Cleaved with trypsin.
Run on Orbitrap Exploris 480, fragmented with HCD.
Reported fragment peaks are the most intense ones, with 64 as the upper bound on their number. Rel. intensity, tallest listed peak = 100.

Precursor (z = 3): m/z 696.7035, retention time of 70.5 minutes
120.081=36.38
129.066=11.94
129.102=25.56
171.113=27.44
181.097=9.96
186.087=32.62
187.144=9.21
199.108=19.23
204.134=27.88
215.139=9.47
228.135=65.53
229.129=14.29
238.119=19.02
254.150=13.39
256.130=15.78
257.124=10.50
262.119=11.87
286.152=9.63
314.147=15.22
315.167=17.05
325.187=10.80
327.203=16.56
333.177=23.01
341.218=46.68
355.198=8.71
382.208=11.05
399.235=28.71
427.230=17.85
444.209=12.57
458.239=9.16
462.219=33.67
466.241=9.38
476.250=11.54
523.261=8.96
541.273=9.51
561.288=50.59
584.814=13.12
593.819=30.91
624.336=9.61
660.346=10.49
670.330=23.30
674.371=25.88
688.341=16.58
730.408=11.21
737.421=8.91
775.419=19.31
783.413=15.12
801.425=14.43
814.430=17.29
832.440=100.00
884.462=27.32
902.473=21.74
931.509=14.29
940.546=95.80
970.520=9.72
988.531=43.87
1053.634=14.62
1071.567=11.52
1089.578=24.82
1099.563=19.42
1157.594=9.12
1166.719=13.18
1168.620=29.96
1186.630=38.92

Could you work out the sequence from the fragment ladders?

The 3+ precursor ion, m/z 696.7035, has neutral mass 2087.089 Da.

y series (read from the C-terminus; start 19.018, water plus a proton):
y2 204.134: +185.116 = a gap (could be G + K, in either order)
y3 333.177: +129.043 = E
y4 462.219: +129.042 = E
y5 561.288: +99.069 = V
y6 674.371: +113.083 = L/I
y7 775.419: +101.048 = T
y8 832.440: +57.021 = G
y9 931.509: +99.069 = V
y10 988.531: +57.022 = G
y11 1089.578: +101.047 = T
y12 1186.630: +97.052 = P
Remaining mass between the last y ion and MH+: 901.47 = a gap of unknown composition

From the N-terminus, the b series, with one proton (1.007) as its origin:
b? 129.066: +128.059 = a gap (could be Q, or A + G, in either order)
b? 186.087: +57.021 = G
b? 257.124: +71.037 = A
b? 314.147: +57.023 = G
b? 427.230: +113.083 = L/I
b? 541.273: +114.043 = tentatively N, or G + G
b? 688.341: +147.068 = F
b? 801.425: +113.084 = L/I
b? 902.473: +101.048 = T
b? 1157.594: +255.121 = a gap of unknown composition

Sequence with mass gaps: [gap 128.059]GAGL[gap 114.043]FLTPTGVGTLVEE[gap 185.116]. L is written for L/I.

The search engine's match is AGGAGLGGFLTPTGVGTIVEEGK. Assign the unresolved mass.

128.059 Da is AG, whose residues add up to 128.059.
114.043 Da is GG, whose residues add up to 114.043.
185.116 Da is GK, whose residues add up to 185.116.
Peptide mass: 2087.090 Da (calculated).

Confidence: almost certain
Fragment ions: y2+ at 204.134, y3+ at 333.177, y4+ at 462.219, y5+ at 561.288, y6+ at 674.371, y7+ at 775.419, y8+ at 832.440, y9+ at 931.509, y10+ at 988.531, y11+ at 1089.578, y12+ at 1186.630, y12++ at 593.819, b2+ at 129.066, b3+ at 186.087, b4+ at 257.124, b5+ at 314.147, b6+ at 427.230, b8+ at 541.273, b9+ at 688.341, b10+ at 801.425, b11+ at 902.473, b14+ at 1157.594, y1-H2O+ at 129.102, y3-H2O+ at 315.167, y4-H2O+ at 444.209, y8-H2O+ at 814.430, y10-H2O+ at 970.520, y11-H2O+ at 1071.567, y12-H2O+ at 1168.620, y12-H2O++ at 584.814, b7-H2O+ at 466.241, b8-H2O+ at 523.261, b9-H2O+ at 670.330, b10-H2O+ at 783.413, b11-H2O+ at 884.462, a4+ at 229.129, a5+ at 286.152, a6+ at 399.235, a9+ at 660.346, GL internal at 171.113, TP-H2O internal at 181.097, LT-CO internal at 187.144, TP internal at 199.108, LT internal at 215.139, PTG-H2O internal at 238.119, PTG internal at 256.130, GGF internal at 262.119, PTGV internal at 355.198, F immonium at 120.081
Likely also present: VQIIPLGGLGEIGK [z=2] - b2+ at 228.135, b3+ at 341.218, y8+ at 730.408, y10+ at 940.546, y11+ at 1053.634, y12+ at 1166.719